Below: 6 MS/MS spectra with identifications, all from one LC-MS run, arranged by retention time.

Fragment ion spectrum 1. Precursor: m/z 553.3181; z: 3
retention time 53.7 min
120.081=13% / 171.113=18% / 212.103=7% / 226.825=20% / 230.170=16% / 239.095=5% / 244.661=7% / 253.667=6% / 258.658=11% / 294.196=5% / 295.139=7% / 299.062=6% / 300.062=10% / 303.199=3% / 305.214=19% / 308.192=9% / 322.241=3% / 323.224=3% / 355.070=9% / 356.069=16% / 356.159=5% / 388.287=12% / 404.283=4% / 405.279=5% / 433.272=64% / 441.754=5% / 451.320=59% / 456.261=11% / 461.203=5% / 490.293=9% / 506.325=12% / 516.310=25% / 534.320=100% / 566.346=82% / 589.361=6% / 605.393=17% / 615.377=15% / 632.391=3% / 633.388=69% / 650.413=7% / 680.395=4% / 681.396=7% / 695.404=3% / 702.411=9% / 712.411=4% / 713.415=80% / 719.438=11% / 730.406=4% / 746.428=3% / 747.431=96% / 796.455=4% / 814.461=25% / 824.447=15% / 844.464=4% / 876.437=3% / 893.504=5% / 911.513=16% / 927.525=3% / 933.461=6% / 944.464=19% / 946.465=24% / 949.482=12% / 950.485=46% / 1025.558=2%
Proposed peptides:
1. (+304.21)-QTVNPTFDK(+304.21) [0.99]
PTMs: a TMTpro tag on the N-terminus and a TMTpro tag on K9; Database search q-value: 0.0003; Order not fixed by the main ion series: none
Ions assigned: 120.08 = immonium F, 212.10 = NP internal, 305.21 = intact tag, 405.28 = a1, 433.27 = b1, 451.32 = y1, 456.26 = y5 2+, 461.20 = PTFD internal, 506.33 = a2, 516.31 = b2-H2O, 534.32 = b2, 566.35 = y2, 605.39 = a3, 615.38 = b3-H2O, 633.39 = b3, 695.40 = y3-H2O, 713.42 = y3, 719.44 = a4, 730.41 = b4-NH3, 747.43 = b4, 796.46 = y4-H2O, 814.46 = y4, 893.50 = y5-H2O, 911.51 = y5, 927.53 = b6-H2O, 1025.56 = y6

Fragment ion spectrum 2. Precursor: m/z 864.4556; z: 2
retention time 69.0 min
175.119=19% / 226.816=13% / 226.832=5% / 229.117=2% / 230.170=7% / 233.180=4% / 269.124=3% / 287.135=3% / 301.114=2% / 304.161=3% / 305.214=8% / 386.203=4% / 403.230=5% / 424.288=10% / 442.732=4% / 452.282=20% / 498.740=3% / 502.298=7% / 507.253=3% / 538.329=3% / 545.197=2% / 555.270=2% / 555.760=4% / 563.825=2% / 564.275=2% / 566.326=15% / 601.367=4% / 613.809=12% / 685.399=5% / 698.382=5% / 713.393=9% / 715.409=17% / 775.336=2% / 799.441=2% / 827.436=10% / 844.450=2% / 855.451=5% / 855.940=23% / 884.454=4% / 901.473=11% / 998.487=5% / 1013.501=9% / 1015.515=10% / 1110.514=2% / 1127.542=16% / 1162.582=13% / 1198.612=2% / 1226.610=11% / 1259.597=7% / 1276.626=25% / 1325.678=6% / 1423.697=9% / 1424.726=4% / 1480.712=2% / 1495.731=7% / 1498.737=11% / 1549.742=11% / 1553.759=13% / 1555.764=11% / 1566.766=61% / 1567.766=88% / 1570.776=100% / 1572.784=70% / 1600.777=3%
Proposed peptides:
1. (+304.21)-FNFNGENVVVER [0.99]
PTMs: a TMTpro tag on the N-terminus; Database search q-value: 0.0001; Order not fixed by the main ion series: none
Ions assigned: 175.12 = y1, 287.14 = y2-NH3, 301.11 = NGE internal, 304.16 = y2, 305.21 = intact tag, 386.20 = y3-NH3, 403.23 = y3, 424.29 = a1, 452.28 = b1, 502.30 = y4, 538.33 = a2, 566.33 = b2, 601.37 = y5, 685.40 = a3, 698.38 = y6-NH3, 713.39 = b3, 715.41 = y6, 799.44 = a4, 827.44 = b4, 844.45 = y7, 855.45 = prec-H2O 2+, 855.94 = prec-NH3 2+, 884.45 = b5, 901.47 = y8, 998.49 = y9-NH3, 1013.50 = b6, 1015.52 = y9, 1110.51 = b7-NH3, 1127.54 = b7, 1162.58 = y10, 1198.61 = a8, 1226.61 = b8, 1259.60 = y11-NH3, 1276.63 = y11, 1325.68 = b9

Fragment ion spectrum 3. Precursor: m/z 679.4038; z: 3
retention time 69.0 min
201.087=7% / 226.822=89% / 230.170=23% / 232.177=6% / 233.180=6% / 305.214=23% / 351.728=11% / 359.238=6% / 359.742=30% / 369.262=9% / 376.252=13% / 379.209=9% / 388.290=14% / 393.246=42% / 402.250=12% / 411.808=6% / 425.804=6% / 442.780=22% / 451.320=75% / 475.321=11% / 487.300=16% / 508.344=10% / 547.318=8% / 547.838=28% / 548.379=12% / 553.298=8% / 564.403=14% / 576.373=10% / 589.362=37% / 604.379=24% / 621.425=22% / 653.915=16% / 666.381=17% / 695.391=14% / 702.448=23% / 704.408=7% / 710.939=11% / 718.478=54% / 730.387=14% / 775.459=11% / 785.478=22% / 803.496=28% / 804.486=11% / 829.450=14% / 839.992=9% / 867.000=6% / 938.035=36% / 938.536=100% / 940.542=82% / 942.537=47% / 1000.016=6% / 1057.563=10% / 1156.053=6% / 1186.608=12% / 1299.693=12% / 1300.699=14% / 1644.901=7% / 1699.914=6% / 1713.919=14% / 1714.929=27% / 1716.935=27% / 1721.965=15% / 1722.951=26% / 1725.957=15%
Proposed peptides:
1. (+304.21)-K(+304.21)IEDLVNEQIAR [0.99]
PTMs: a TMTpro tag on the N-terminus and a TMTpro tag on K1; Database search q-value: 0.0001; Order not fixed by the main ion series: I10-R12
Ions assigned: 305.21 = intact tag, 359.24 = y3, 369.26 = b1 2+, 425.80 = b2 2+, 487.30 = y4, 547.84 = b4 2+, 604.38 = b5 2+, 653.92 = b6 2+, 710.94 = b7 2+, 730.39 = y6, 775.46 = b8 2+, 829.45 = y7, 942.54 = y8, 1057.56 = y9, 1186.61 = y10, 1299.69 = y11, 1300.70 = y11 M+1

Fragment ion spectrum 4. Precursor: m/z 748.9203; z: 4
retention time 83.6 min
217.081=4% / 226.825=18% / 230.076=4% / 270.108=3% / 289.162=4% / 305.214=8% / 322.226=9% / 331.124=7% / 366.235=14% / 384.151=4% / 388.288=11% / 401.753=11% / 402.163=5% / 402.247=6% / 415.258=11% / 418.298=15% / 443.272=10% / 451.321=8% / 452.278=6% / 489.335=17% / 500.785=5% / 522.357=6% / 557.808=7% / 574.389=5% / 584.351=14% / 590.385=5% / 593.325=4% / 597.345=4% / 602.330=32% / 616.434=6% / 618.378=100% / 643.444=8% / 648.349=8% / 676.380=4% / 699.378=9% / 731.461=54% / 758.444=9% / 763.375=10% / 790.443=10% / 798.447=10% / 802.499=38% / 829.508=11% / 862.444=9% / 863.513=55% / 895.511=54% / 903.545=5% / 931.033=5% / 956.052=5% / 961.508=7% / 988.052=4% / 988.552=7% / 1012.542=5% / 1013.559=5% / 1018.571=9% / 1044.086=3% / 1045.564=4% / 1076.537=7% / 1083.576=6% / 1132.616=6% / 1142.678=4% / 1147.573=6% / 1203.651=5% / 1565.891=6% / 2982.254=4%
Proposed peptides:
1. (+304.21)-IAEIATDNAPIK(+304.21)ADVVDM(+15.99)VINR [0.99]
PTMs: a TMTpro tag on the N-terminus, a TMTpro tag on K12 and oxidation on M18; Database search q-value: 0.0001; Order not fixed by the main ion series: P10-I11, M18-V19, N21-R22
Ions assigned: 217.08 = TD internal, 230.08 = DN internal, 289.16 = y2, 305.21 = intact tag, 331.12 = TDN internal, 402.16 = ATDN internal, 402.25 = y3, 418.30 = b1, 489.34 = b2, 584.35 = y5-CH4SO, 590.39 = a3, 597.35 = y13 3+, 618.38 = b3, 643.44 = PIK(+304.21) internal, 648.35 = y5, 699.38 = y6-CH4SO, 731.46 = b4, 758.44 = y11-CH4SO 2+, 763.38 = y6, 790.44 = y11 2+, 798.45 = y7-CH4SO, 802.50 = b5, 829.51 = PIK(+304.21)AD internal, 862.44 = y7, 863.51 = y13-CH4SO 2+, 895.51 = y13 2+, 903.55 = b6, 931.03 = y14 2+, 956.05 = y15-CH4SO 2+, 961.51 = y8, 988.05 = y15 2+, 988.55 = y15 2+ M+1, 1012.54 = y9-CH4SO, 1013.56 = y16-CH4SO 2+, 1018.57 = b7, 1045.56 = y16 2+, 1076.54 = y9, 1083.58 = y10-CH4SO, 1132.62 = b8, 1147.57 = y10, 1203.65 = b9

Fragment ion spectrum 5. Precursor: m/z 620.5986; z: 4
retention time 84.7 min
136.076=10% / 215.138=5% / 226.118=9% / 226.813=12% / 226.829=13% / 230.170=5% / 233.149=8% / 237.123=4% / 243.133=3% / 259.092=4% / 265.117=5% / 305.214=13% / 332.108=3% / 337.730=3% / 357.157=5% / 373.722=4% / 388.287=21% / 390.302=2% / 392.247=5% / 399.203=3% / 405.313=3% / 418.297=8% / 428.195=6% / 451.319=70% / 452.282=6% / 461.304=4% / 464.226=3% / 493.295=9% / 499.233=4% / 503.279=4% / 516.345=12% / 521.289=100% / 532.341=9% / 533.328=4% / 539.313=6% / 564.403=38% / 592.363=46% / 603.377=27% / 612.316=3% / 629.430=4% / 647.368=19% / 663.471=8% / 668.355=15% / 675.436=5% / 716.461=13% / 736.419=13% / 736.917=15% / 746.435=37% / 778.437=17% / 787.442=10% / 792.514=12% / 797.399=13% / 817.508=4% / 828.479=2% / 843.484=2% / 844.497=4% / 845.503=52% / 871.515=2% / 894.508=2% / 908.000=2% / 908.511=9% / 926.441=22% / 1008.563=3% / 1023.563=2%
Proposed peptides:
1. (+304.21)-INALEPQMAALTDDQLK(+304.21) [0.99]
PTMs: a TMTpro tag on the N-terminus and a TMTpro tag on K17; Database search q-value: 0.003; Order not fixed by the main ion series: P6-L11, T12-Q15
Ions assigned: 305.21 = intact tag, 332.11 = TDD internal, 357.16 = PQM internal, 390.30 = a1, 418.30 = b1, 428.20 = PQMA internal, 451.32 = y1, 499.23 = PQMAA internal, 503.28 = y6-H2O 2+, 532.34 = b2, 564.40 = y2, 603.38 = b3, 612.32 = PQMAAL internal, 675.44 = y3-NH3, 716.46 = b4, 817.51 = a5, 828.48 = b5-NH3, 845.50 = b5, 1023.56 = y6

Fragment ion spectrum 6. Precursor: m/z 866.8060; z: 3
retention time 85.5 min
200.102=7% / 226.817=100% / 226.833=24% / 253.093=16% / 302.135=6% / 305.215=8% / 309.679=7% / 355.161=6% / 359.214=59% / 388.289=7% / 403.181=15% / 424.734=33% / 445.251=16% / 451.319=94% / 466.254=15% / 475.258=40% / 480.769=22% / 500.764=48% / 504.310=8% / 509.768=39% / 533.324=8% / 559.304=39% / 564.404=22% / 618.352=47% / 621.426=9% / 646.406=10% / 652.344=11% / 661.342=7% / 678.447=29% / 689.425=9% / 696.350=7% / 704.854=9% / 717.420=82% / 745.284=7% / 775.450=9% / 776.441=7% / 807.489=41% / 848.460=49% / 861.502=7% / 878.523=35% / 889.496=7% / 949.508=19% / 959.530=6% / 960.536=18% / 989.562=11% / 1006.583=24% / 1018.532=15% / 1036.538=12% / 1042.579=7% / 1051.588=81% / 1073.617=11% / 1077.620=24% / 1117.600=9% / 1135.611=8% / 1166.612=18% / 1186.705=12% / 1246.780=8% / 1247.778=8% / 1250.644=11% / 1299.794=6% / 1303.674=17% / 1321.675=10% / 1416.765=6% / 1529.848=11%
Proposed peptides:
1. (+304.21)-GAANVMTSVDASLAQAENLK(+304.21) [0.99]
PTMs: a TMTpro tag on the N-terminus and a TMTpro tag on K20; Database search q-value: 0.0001; Order not fixed by the main ion series: G1-A3, S12-L13
Ions assigned: 200.10 = AQ internal, 302.14 = SVD internal, 305.22 = intact tag, 403.18 = TSVD internal, 451.32 = y1, 504.31 = b3, 564.40 = y2, 618.35 = b4, 678.45 = y3, 689.43 = a5, 717.42 = b5, 807.49 = y4, 848.46 = b6, 861.50 = y5-NH3, 878.52 = y5, 949.51 = b7, 989.56 = y6-NH3, 1006.58 = y6, 1018.53 = b8-H2O, 1036.54 = b8, 1077.62 = y7, 1117.60 = b9-H2O, 1135.61 = b9, 1250.64 = b10, 1321.68 = b11

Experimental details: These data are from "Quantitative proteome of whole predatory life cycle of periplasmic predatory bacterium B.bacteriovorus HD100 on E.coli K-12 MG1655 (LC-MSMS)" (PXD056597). Taxonomy: Bdellovibrio bacteriovorus HD100. For digestion, trypsin was used. Analysis was carried out on Orbitrap Fusion Lumos.